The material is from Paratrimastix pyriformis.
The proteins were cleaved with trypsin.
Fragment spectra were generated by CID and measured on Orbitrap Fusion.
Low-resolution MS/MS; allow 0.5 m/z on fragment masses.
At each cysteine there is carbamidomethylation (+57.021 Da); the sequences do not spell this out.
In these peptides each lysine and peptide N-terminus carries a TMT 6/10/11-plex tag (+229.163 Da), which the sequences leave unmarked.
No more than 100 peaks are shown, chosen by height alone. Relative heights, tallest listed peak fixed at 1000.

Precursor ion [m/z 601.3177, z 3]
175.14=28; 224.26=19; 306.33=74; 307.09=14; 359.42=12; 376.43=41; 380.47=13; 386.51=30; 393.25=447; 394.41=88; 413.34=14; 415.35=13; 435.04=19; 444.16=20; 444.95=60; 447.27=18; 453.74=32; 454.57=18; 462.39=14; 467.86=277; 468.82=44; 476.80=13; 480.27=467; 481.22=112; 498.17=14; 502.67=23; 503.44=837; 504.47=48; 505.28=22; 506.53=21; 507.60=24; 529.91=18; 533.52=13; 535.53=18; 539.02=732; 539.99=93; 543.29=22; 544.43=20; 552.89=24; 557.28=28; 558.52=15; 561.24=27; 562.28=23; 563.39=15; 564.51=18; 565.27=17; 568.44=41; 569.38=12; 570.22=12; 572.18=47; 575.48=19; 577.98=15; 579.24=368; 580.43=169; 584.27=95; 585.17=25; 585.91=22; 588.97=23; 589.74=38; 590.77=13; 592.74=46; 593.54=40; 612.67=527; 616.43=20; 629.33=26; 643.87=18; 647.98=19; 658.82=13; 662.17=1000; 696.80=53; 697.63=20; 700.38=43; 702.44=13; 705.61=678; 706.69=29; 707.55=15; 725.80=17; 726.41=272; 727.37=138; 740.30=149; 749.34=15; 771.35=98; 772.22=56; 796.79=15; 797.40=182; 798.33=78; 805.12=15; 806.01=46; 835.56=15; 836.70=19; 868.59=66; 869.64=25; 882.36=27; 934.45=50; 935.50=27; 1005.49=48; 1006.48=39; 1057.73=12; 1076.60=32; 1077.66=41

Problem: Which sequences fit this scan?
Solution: EILDAYAAFVSSMR (confidence 99%)

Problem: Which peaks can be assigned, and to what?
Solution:
175.14 y1
306.33 y2
393.25 y3
394.41 y3 13C
467.86 b6^2
480.27 y4
481.22 y4 13C
503.44 b7^2
539.02 b8^2
579.24 y5
580.43 y5 13C
612.67 b9^2
662.17 b10^2
700.38 b4
705.61 b11^2
726.41 y6
727.37 y6 13C
771.35 b5
772.22 b5 13C
797.40 y7
798.33 y7 13C
868.59 y8
869.64 y8 13C
934.45 b6
935.50 b6 13C
1005.49 b7
1006.48 b7 13C
1076.60 b8

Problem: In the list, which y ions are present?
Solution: y1, y2, y3, y4, y5, y6, y7 and y8.

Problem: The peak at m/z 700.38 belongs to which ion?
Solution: The signal at m/z 700.38 is annotated b4: the first 4 residues (EILD), charge 1+.

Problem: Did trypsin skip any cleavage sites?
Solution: No, none.